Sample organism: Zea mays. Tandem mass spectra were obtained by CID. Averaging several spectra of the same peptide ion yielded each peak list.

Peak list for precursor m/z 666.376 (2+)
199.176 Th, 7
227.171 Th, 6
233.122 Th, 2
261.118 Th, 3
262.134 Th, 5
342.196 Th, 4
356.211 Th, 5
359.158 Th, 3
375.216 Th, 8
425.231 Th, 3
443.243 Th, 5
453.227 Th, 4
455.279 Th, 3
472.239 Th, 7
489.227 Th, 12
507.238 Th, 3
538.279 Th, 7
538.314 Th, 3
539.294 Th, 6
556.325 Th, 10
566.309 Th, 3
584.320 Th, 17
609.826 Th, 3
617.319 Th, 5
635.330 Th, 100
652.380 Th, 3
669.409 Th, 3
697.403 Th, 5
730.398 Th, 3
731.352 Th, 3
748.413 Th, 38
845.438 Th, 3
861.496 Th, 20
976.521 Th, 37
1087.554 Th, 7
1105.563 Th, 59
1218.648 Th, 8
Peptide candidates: {"LLEDLLPYLDK": "99%"}
Formula: C63H102N12O19 | Calculated mass: 1330.7384 Da | Bonds covered: 9 of 10 | Order not fixed by the main ion series: D10-K11
Interpreted peaks:
199.176 Th, 7 "a2"
227.171 Th, 6 "b2"
233.122 Th, 2 "internal-PY-CO"
261.118 Th, 3 "internal-PY"
262.134 Th, 5 "y2"
342.196 Th, 4 "internal-DLL"
356.211 Th, 5 "b3"
359.158 Th, 3 "?"
375.216 Th, 8 "y3"
425.231 Th, 3 "?"
443.243 Th, 5 "?"
453.227 Th, 4 "b4-H2O"
455.279 Th, 3 "?"
472.239 Th, 7 "?"
489.227 Th, 12 "internal-PYLD"
507.238 Th, 3 "?"
538.279 Th, 7 "y4"
538.314 Th, 3 "?"
539.294 Th, 6 "?"
556.325 Th, 10 "a5"
566.309 Th, 3 "b5-H2O"
584.320 Th, 17 "b5"
609.826 Th, 3 "y10^2+"
617.319 Th, 5 "y5-H2O"
635.330 Th, 100 "y5"
652.380 Th, 3 "?"
669.409 Th, 3 "a6"
697.403 Th, 5 "b6"
730.398 Th, 3 "y6-H2O"
731.352 Th, 3 "?"
748.413 Th, 38 "y6"
845.438 Th, 3 "?"
861.496 Th, 20 "y7"
976.521 Th, 37 "y8"
1087.554 Th, 7 "y9-H2O"
1105.563 Th, 59 "y9"
1218.648 Th, 8 "y10"